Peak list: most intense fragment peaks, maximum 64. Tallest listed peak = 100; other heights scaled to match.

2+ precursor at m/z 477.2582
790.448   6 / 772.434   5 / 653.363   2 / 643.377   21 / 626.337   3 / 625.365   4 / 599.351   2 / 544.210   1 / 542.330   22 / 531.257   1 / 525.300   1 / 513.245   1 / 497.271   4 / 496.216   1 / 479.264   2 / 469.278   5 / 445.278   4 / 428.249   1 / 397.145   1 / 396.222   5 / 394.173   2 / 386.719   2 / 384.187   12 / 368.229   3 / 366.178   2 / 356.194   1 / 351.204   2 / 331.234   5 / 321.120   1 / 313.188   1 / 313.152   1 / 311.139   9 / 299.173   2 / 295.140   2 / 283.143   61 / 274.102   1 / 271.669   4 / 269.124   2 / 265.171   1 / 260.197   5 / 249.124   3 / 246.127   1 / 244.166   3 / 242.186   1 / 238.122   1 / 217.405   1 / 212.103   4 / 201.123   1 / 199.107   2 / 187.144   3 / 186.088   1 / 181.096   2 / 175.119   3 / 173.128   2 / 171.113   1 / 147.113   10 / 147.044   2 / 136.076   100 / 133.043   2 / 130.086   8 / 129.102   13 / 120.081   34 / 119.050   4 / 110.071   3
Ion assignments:
| m/z | ion |
|---|---|
| 147.113 | y1 +K |
| 260.197 | y2 +I |
| 331.234 | y3 +A |
| 445.278 | y4 +N |
| 542.330 | y5 +P |
| 271.669 | y5++ |
| 643.377 | y6 +T |
| 790.448 | y7 +F |
| 311.139 | b2 +YF |
| 129.102 | y1-H2O |
| 130.086 | y1-NH3 |
| 242.186 | y2-H2O |
| 428.249 | y4-NH3 |
| 525.300 | y5-NH3 |
| 625.365 | y6-H2O |
| 313.188 | y6-H2O++ |
| 772.434 | y7-H2O |
| 386.719 | y7-H2O++ |
| 394.173 | b3-H2O |
| 283.143 | a2 |
| 384.187 | a3 |
| 171.113 | internal TP-CO |
| 181.096 | internal TP-H2O |
| 186.088 | internal NA |
| 199.107 | internal TP |
| 212.103 | internal PN |
| 249.124 | internal FT |
| 295.140 | internal TPN-H2O |
| 299.173 | internal NAI |
| 313.152 | internal TPN |
| 396.222 | internal PNAI |
| 120.081 | imm(F) |
| 136.076 | imm(Y) |
Likeliest peptide: YFTPNAIK, very strong
Modified residues: none; Calculated monoisotopic mass: 952.5018 Da; Precursor error: +0.0 ppm; Share of listed intensity explained: 84%; Bonds covered: 7 of 7; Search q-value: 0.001; Stretches of unproven order: none

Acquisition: The biological material was derived from Anncaliia algerae. Conditions of this sample: material: purified polar tubes from germinated spores; extract: 2.5% SDS extract. The protein sample was treated with trypsin for digestion. Run on Q Exactive HF, fragmented with HCD.